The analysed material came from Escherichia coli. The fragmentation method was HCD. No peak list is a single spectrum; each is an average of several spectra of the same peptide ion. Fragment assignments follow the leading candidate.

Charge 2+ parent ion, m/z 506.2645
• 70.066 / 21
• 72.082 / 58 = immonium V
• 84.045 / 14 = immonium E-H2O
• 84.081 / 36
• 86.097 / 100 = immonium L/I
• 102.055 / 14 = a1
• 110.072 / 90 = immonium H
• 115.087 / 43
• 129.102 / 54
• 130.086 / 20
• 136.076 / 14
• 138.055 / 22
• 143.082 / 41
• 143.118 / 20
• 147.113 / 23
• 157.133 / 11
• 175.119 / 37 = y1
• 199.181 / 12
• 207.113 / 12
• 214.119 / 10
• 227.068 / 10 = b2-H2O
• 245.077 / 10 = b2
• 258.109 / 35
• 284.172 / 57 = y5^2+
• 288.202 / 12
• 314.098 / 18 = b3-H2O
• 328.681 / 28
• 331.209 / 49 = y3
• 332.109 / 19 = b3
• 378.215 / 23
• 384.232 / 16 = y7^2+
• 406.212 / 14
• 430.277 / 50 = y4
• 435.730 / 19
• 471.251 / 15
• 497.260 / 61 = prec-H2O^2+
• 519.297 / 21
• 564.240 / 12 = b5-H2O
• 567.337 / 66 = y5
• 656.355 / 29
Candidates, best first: {"EDSIHVGVR": 0.99}
Molecular formula: C42H70N14O15
Share of listed intensity explained: 56%